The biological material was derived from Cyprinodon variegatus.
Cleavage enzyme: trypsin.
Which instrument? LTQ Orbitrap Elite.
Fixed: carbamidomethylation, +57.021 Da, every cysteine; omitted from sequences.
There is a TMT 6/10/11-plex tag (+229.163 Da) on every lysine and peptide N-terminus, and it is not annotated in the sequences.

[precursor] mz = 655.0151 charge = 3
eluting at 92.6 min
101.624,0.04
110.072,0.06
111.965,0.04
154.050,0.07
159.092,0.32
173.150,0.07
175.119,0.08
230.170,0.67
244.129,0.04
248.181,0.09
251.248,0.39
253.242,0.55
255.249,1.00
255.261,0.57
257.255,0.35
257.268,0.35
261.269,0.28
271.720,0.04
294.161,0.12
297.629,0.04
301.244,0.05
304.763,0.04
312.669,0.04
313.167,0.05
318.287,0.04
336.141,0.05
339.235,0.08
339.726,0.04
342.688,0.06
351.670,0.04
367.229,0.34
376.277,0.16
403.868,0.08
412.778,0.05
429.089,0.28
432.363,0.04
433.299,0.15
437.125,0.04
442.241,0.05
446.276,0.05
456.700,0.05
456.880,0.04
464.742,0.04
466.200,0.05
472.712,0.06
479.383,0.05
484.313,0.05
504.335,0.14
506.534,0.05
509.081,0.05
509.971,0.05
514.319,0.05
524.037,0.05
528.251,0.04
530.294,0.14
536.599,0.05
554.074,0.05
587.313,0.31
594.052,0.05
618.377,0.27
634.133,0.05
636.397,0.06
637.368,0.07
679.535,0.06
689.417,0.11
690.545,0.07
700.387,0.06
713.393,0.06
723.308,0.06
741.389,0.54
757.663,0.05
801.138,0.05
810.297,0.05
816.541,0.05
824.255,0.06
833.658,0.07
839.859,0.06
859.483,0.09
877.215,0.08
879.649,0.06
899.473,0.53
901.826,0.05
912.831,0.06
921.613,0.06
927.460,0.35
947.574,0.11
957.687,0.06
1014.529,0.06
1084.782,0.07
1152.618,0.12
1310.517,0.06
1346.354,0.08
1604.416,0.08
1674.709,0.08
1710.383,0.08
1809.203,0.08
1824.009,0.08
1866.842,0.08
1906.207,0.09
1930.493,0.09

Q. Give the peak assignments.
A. 376.277 -> y1 | 433.299 -> y2 | 504.335 -> y3 | 618.377 -> y4 | 689.417 -> y5 | 367.229 -> b1 | 530.294 -> b2 | 587.313 -> b3 | 294.161 -> b3++ | 342.688 -> b4++ | 741.389 -> b5 | 927.460 -> b6 | 859.483 -> y7-CH4SO | 339.235 -> a1 | 713.393 -> a5 | 899.473 -> a6 | 110.072 -> immonium H | 159.092 -> immonium W | 230.170 -> tag ion

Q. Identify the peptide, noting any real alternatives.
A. HYGPGWLSM[Oxidation]ANAGK, confident

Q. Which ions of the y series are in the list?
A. y1, y2, y3, y4 and y5.

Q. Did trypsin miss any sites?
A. It has none.

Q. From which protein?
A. Peptidyl-prolyl cis-trans isomerase (A0A3Q2C785), residues 132 to 145.